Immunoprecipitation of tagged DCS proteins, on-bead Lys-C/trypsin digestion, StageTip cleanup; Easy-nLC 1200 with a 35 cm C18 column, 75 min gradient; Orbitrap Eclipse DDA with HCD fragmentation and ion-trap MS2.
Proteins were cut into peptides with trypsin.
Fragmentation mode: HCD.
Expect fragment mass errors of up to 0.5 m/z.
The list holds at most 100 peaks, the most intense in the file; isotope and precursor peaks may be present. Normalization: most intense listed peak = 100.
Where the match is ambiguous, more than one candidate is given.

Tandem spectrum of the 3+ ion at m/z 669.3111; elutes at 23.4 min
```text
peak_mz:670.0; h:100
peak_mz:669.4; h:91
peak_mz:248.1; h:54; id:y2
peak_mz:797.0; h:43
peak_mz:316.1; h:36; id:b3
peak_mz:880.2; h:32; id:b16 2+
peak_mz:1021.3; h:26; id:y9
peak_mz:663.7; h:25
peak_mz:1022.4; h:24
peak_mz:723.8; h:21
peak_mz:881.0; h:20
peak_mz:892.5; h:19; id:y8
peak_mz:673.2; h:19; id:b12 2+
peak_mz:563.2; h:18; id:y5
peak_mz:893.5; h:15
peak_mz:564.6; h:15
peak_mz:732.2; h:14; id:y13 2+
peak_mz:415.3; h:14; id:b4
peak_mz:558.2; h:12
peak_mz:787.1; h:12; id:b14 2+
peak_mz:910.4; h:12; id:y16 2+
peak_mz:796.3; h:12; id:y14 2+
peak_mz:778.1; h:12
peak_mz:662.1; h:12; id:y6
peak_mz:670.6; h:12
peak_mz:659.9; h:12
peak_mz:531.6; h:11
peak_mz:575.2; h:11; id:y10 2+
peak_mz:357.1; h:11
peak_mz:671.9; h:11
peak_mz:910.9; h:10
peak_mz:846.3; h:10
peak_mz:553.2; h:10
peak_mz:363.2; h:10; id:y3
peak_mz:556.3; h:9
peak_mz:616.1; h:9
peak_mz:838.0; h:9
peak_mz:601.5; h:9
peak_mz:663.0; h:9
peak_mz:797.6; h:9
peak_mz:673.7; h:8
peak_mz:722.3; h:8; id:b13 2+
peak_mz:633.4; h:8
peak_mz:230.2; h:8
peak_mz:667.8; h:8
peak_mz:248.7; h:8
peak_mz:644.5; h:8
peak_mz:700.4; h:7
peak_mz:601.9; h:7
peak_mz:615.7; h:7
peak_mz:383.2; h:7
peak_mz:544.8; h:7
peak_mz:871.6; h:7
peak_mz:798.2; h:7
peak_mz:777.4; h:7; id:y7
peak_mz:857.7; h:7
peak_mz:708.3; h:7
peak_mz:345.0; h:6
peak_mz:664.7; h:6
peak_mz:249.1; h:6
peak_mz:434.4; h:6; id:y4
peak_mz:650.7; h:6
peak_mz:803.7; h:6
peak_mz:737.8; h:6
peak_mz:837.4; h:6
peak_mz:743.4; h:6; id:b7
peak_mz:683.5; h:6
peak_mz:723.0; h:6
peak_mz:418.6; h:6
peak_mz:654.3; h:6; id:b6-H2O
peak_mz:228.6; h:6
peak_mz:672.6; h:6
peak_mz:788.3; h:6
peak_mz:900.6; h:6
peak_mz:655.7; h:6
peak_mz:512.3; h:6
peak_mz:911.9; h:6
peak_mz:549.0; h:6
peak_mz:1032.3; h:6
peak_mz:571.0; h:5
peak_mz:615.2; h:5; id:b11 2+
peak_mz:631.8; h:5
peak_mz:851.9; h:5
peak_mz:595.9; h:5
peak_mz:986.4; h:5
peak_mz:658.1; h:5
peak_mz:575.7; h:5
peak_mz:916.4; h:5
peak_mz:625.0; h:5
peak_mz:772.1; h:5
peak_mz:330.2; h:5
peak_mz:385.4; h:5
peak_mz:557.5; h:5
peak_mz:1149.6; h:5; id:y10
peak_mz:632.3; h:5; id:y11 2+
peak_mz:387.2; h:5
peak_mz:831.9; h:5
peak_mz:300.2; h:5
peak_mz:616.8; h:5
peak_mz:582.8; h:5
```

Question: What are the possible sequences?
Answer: GEEVKEANKEDDVEADTK (prob. 99%)

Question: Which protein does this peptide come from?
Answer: DEK domain-containing chromatin-associated protein 4 (DEK4, F4K4Y5), residues 212 to 229 (other genes whose proteins hold it: 3).

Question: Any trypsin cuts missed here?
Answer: Yes; the enzyme missed 2, after K5 and K9.

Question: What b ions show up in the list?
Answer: b3, b4, b7, b11, b12, b13, b14 and b16.